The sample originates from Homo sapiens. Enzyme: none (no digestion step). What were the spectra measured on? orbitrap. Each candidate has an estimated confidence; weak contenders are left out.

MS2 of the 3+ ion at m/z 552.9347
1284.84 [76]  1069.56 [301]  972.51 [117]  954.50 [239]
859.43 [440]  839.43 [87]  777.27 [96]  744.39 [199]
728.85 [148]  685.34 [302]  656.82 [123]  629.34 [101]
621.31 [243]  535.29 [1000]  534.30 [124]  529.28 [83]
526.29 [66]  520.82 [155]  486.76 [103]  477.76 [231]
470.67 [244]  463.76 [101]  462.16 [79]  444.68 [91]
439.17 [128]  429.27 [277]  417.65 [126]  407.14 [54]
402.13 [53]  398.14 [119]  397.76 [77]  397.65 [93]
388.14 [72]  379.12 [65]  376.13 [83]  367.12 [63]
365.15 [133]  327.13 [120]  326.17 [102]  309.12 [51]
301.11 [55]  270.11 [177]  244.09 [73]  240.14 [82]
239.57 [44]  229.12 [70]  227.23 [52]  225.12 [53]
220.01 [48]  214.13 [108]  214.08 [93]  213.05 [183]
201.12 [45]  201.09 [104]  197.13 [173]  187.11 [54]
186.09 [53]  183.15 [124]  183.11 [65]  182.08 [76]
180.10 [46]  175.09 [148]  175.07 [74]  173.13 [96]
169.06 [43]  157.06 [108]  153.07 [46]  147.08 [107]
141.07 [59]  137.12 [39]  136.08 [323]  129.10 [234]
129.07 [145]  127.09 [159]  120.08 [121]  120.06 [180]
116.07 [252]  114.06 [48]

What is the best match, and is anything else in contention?
* [+42.0106]-ASSGAGDPLDSKRGEAP - 99%

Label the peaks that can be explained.
116.07 = y(1); 187.11 = y(2); 529.28 = y(5); 744.39 = y(7); 859.43 = y(8); 972.51 = y(9); 486.76 = y(9)++; 1069.56 = y(10); 535.29 = y(10)++; 621.31 = y(12)++; 656.82 = y(13)++; 685.34 = y(14)++; 728.85 = y(15)++; 114.06 = b(1); 201.09 = b(2); 954.50 = y(9)-H2O; 477.76 = y(9)-H2O++; 526.29 = y(10)-H2O++; 270.11 = b(3)-H2O; 327.13 = b(4)-H2O; 129.07 = int GA; 147.08 = int SS-CO; 157.06 = int SS-H2O; 175.07 = int SS; 186.09 = int GAG; 214.13 = int RG; 229.12 = int LD; 244.09 = int AGD; 301.11 = int GAGD; 326.17 = int DPL

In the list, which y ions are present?
y1, y2, y5, y7, y8, y9, y10, y12, y13, y14 and y15.

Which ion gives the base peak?
Peak at m/z 535.29, assigned y(10)++: the last 10 residues (PLDSKRGEAP), charge 2+.

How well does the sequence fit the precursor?
The expected m/z is 552.9323, making the error +4.3 ppm.